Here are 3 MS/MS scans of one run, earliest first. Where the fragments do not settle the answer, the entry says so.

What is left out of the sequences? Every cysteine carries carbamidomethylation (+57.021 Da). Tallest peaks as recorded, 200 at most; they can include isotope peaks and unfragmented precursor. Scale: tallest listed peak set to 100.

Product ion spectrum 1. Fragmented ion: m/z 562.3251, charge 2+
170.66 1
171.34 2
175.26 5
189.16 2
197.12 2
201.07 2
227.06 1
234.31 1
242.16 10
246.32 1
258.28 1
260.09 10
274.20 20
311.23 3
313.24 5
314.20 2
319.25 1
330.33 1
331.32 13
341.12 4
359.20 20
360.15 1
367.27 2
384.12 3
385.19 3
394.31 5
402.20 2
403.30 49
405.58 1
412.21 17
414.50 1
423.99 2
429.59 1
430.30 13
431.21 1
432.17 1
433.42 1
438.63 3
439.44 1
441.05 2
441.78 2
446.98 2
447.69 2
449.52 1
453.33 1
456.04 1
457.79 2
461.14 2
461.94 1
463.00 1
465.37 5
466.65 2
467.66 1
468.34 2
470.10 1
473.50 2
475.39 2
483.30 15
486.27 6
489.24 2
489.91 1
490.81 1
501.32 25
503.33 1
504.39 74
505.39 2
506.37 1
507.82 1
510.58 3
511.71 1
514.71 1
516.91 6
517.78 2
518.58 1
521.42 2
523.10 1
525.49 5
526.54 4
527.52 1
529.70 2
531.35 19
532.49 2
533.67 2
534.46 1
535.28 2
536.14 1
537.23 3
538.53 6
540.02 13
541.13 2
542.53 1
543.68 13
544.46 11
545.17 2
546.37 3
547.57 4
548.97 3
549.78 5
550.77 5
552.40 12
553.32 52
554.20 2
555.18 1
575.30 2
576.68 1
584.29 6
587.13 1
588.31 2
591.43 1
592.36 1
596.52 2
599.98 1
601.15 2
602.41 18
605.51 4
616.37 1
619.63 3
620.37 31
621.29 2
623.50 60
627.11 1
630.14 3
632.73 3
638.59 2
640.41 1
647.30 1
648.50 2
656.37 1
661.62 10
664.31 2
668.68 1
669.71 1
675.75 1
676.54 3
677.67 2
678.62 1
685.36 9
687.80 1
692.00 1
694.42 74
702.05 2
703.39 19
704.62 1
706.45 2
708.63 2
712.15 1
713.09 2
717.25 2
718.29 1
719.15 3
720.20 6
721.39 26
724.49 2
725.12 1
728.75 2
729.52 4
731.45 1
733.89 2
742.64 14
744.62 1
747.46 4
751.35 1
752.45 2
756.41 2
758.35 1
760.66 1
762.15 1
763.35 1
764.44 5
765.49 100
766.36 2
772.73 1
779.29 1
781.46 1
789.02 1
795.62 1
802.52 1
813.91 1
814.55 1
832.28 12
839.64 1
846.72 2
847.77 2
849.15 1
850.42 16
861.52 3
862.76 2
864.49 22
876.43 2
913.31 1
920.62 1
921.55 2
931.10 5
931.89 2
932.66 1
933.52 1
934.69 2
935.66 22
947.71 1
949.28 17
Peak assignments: -
Rank 1: no reliable match

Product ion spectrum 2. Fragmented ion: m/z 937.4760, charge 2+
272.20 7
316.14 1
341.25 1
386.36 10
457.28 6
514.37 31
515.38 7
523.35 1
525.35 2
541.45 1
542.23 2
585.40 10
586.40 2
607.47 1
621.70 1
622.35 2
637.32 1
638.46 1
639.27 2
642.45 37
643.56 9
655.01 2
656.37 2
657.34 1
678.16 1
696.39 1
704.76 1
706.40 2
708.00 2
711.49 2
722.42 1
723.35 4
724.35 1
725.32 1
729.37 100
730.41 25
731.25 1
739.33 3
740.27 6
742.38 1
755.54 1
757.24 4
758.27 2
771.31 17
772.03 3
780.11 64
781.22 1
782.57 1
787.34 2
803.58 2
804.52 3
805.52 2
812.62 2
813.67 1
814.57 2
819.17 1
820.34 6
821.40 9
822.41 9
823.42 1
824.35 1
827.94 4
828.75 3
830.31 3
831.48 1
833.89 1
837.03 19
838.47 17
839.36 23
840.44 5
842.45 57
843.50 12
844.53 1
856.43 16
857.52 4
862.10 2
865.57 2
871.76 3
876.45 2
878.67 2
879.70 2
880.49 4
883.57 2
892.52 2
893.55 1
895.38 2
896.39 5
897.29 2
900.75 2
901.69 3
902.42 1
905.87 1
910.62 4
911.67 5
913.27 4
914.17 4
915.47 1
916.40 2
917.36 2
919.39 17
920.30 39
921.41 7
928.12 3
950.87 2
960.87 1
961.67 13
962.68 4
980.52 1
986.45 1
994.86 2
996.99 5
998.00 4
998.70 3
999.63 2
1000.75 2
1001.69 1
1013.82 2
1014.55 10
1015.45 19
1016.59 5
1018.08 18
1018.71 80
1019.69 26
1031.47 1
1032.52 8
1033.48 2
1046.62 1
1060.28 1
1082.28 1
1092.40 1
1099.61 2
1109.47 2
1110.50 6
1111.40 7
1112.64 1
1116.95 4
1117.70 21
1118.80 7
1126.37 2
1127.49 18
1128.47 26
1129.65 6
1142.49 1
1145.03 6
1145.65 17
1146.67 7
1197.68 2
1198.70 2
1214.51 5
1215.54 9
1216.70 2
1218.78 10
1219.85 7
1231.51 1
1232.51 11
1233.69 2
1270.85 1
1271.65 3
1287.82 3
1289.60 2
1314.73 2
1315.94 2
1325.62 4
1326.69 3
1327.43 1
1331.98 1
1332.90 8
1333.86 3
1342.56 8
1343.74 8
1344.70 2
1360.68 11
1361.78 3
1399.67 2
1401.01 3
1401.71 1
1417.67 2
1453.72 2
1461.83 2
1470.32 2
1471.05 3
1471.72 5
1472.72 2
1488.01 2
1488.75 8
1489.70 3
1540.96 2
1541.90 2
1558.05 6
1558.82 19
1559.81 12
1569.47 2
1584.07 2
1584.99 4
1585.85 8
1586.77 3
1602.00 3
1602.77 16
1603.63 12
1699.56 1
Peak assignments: -
Rank 1: no confident match

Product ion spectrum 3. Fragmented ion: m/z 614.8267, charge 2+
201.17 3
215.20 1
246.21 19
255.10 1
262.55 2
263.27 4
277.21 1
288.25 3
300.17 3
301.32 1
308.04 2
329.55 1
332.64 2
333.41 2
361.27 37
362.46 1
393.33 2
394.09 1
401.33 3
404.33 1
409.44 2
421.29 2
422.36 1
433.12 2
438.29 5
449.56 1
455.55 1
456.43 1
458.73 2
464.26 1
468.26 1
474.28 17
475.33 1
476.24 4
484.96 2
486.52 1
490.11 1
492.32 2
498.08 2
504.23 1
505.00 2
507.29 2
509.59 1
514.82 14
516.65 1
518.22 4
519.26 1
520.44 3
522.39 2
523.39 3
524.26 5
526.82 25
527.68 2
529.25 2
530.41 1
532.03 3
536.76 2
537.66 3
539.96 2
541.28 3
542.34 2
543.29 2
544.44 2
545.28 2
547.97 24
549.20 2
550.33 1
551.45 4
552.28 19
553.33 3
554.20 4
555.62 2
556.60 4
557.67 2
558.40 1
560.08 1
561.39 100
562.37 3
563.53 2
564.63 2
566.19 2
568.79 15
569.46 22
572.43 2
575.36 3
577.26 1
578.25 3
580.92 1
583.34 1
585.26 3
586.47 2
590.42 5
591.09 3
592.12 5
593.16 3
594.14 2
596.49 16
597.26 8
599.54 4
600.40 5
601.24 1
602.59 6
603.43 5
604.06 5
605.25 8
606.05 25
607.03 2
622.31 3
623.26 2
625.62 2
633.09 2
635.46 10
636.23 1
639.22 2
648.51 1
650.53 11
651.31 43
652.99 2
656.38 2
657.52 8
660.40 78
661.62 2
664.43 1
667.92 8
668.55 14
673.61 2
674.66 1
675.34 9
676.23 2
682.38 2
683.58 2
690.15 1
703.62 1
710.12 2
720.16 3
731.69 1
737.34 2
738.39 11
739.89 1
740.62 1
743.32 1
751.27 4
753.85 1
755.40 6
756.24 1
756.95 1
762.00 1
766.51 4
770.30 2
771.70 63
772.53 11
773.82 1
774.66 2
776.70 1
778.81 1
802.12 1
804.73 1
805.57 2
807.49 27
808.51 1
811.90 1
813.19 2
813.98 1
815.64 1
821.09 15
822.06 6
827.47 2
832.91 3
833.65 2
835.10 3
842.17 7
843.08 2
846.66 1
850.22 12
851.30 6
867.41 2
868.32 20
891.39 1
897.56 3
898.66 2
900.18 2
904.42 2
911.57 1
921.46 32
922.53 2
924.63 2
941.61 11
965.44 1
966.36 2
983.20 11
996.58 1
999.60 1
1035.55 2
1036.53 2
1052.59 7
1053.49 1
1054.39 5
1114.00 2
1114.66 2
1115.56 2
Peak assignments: -
Rank 1: not identified

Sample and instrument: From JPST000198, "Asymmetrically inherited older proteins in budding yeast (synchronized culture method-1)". The sample is from Saccharomyces cerevisiae. Conditions of this sample: material: mother cells; treatment: alpha-factor synchronization; time: one cell cycle after G1 release; fraction: fraction 9. Digestion enzyme: trypsin. Mass spectrometer used: LTQ Orbitrap. Fragment tolerance: 0.5 m/z.